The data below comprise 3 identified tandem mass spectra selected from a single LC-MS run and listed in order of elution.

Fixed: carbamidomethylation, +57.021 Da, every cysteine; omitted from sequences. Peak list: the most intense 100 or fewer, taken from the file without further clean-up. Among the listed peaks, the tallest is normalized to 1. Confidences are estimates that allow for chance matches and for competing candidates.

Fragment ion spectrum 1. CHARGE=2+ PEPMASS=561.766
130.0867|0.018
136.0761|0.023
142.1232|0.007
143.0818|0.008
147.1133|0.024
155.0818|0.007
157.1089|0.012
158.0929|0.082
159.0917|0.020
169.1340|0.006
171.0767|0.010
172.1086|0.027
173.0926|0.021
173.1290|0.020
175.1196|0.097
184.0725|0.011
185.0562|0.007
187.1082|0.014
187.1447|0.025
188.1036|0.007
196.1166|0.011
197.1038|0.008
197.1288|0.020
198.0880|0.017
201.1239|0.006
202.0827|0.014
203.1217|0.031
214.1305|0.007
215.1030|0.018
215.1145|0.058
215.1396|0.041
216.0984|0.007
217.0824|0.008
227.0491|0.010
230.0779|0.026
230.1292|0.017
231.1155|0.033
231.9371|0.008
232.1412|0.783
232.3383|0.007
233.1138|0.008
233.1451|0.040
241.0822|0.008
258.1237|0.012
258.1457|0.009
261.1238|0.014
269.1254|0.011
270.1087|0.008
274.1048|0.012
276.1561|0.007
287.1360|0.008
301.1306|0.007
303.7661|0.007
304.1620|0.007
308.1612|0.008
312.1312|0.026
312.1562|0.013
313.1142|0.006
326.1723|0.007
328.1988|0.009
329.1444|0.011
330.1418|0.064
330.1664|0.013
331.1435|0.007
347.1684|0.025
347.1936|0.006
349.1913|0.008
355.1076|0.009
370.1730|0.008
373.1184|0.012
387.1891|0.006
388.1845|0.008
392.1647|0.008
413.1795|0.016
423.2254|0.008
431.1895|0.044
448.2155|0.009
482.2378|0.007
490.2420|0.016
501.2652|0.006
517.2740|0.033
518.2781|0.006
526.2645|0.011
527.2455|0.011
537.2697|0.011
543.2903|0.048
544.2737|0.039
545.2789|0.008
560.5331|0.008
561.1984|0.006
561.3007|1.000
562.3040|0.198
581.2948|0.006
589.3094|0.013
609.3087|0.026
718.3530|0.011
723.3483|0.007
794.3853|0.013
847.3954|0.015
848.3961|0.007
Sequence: QFEEVWER - 90%
Calculated monoisotopic mass: 1121.5142 Da
Stretches of unproven order: Q1-F2
Annotated peaks: 157.1089 = y1-18; 158.0929 = y1-17; 159.0917 = imm W; 175.1196 = y1; 258.1237 = b2-18; 287.1360 = y2-17; 304.1620 = y2; 490.2420 = y3; 589.3094 = y4; 718.3530 = y5; 847.3954 = y6; 848.3961 = y6 isotope

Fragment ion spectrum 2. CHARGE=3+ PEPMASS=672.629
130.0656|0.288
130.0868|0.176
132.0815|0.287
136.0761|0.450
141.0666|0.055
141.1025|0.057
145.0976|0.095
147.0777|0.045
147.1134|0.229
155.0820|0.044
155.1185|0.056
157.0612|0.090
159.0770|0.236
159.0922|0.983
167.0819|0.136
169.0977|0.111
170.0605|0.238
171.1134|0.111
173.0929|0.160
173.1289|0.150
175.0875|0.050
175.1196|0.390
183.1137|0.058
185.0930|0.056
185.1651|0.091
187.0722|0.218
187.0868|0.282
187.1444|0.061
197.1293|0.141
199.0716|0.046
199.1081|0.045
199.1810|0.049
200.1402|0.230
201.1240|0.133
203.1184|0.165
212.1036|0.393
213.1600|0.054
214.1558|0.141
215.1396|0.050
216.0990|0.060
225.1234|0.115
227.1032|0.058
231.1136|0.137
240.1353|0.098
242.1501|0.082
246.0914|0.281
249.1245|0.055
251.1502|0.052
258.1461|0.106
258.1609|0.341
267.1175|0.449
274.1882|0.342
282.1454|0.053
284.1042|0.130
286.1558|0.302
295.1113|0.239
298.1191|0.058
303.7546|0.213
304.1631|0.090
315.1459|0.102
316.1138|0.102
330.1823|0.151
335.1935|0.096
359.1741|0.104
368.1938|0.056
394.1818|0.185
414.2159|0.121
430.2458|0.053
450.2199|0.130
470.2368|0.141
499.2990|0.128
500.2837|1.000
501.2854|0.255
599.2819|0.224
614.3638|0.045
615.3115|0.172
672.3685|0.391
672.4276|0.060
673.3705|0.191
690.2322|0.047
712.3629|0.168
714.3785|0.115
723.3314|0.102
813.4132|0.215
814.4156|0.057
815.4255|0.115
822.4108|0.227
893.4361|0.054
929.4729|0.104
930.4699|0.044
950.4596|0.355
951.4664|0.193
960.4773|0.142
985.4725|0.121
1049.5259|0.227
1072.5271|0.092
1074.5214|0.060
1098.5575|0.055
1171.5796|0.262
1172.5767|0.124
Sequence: WNDNCPNWNTVDPEVR - 99%
Calculated monoisotopic mass: 2014.8592 Da
Stretches of unproven order: W1-C5, P6-W8, P13-E14
Annotated peaks: 159.0922 = imm W; 175.1196 = y1; 274.1882 = y2; 284.1042 = b2-17; 500.2837 = y4; 501.2854 = y4 isotope; 615.3115 = y5; 690.2322 = b5; 714.3785 = y6; 815.4255 = y7; 929.4729 = y8; 930.4699 = y8 isotope

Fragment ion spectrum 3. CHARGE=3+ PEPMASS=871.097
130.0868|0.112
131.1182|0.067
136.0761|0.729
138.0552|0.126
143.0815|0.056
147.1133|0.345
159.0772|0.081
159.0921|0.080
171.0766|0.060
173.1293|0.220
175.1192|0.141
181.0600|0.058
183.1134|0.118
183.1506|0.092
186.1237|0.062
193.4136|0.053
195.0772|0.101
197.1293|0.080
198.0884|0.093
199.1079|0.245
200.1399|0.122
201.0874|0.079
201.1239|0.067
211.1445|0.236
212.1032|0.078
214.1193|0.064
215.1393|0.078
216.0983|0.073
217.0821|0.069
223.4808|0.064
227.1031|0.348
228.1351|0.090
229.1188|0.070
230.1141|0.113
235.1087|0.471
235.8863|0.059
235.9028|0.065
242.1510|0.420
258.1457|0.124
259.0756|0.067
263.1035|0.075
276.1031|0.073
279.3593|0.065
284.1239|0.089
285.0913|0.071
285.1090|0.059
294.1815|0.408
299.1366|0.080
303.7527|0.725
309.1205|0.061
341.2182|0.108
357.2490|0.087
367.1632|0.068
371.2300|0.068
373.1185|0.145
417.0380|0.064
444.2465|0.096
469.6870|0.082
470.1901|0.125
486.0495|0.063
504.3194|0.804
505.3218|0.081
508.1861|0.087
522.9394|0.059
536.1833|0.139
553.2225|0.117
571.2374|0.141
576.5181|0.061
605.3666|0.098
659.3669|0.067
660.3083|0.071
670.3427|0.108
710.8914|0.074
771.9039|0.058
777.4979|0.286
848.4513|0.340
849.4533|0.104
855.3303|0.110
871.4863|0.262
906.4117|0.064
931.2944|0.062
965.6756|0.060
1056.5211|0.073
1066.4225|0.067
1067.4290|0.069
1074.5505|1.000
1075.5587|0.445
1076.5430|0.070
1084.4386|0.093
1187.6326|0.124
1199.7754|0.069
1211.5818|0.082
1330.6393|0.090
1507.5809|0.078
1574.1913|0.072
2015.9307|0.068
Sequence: QM[Oxidation]NYSTNTQIQVLPEGGETPIFK - 90%
Calculated monoisotopic mass: 2610.2636 Da
Stretches of unproven order: Q1-M2, N3-N7, T8-Q9, I10-V12, P14-E15, G16-E18, P20-I21
Annotated peaks: 130.0868 = y1-17; 136.0761 = imm Y; 147.1133 = y1; 212.1032 = b2-64; 259.0756 = b2-17; 276.1031 = b2; 284.1239 = internal PEG; 294.1815 = y2; 341.2182 = internal IQV; 373.1185 = b3-17; 470.1901 = internal PEGGE; 504.3194 = y4; 505.3218 = y4 isotope; 536.1833 = b4-17; 571.2374 = internal PEGGET; 605.3666 = y5; 848.4513 = y8; 849.4533 = y8 isotope; 855.3303 = b7; 1066.4225 = b9-18; 1067.4290 = b9-18 isotope; 1074.5505 = y10; 1075.5587 = y10 isotope; 1084.4386 = b9; 1187.6326 = y11

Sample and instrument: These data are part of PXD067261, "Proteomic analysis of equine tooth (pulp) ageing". The origin of the sample is Equus caballus. Recorded for this sample: material: dental pulp of cheek tooth; extract: guanidine hydrochloride extract. The protein sample was treated with trypsin for digestion. Instrument used: Q Exactive HF.